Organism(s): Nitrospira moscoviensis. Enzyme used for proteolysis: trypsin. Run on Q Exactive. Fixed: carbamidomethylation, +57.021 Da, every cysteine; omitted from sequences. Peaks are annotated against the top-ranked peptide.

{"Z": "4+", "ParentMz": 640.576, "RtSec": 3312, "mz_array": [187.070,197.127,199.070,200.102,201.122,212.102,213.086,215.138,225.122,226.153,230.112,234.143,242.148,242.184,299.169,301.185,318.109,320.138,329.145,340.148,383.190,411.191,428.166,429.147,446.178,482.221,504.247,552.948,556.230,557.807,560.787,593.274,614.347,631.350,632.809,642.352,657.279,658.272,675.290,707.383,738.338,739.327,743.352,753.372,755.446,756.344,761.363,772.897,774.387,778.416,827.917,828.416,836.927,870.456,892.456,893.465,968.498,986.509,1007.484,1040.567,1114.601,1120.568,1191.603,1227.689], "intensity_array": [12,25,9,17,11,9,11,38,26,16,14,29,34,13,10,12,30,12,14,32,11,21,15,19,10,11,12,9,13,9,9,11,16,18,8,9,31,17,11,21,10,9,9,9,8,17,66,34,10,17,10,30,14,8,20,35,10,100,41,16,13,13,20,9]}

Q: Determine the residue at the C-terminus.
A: The residue is lysine (K).

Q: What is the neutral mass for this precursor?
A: From (m/z − 1.00728) × 4 we get 2558.275 Da.

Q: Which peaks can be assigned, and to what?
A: 234.14 [y2]; 593.27 [y5]; 761.36 [y7]; 986.51 [y9]; 1114.60 [y10]; 557.81 [y10++]; 1227.69 [y11]; 614.35 [y11++]; 707.38 [y13++]; 772.90 [y14++]; 836.93 [y15++]; 893.47 [y16++]; 675.29 [b6]; 743.35 [y7-H2O]; 968.50 [y9-H2O]; 827.92 [y15-H2O++]; 828.42 [y15-NH3++]; 199.07 [b2-NH3]; 556.23 [b5-H2O]; 657.28 [b6-H2O]; 756.34 [b7-H2O]; 187.07 [internal AD]; 201.12 [internal TV]; 212.10 [internal TQ-H2O]; 226.15 [internal KP]; 230.11 [internal TQ]; 242.15 [internal LQ]; 242.18 [internal LK]; 318.11 [internal MAD]

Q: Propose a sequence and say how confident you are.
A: QSETQTVLQMADLKPKPATEESK, 0.99

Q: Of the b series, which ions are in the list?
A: b6.

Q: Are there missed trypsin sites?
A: None were missed.